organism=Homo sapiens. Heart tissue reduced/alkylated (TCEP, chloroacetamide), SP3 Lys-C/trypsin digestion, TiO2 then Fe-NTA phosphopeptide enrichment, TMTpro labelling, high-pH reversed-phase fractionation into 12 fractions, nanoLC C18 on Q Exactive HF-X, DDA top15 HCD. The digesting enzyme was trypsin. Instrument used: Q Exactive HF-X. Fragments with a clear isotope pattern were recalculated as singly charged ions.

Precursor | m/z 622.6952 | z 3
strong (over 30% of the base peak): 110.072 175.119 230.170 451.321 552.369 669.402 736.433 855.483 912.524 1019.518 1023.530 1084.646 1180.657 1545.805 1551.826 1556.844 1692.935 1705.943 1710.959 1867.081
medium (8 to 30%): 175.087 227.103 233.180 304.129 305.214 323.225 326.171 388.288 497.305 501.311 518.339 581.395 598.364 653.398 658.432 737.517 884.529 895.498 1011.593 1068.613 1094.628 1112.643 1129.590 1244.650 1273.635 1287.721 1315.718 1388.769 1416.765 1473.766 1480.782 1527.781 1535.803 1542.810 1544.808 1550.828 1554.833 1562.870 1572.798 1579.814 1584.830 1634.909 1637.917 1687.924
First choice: [TMTpro]-GRPAPEVTW[Oxidation]TK[TMTpro]
Reliability: 90%
Monoisotopic mass: 1865.0656 Da | Error: -1.0 ppm | Explained intensity: 33% | Bonds covered: 7 of 10 | Protein match: Titin (TTN, Q8WZ42) | Position in protein: 21729-21739 | Species: Homo sapiens | Observed mass: 1865.064 Da
What each peak is:
mz,ion
305.214,tag ion
326.171,int. PEV
451.321,y1
501.311,b2-NH3
518.339,b2
552.369,y2
598.364,b3-NH3
669.402,b4-NH3
736.433,y3-H2O
855.483,y4
884.529,a6
895.498,b6-NH3
912.524,b6
1011.593,b7
1084.646,a8
1094.628,b8-H2O
1112.643,b8
1180.657,y7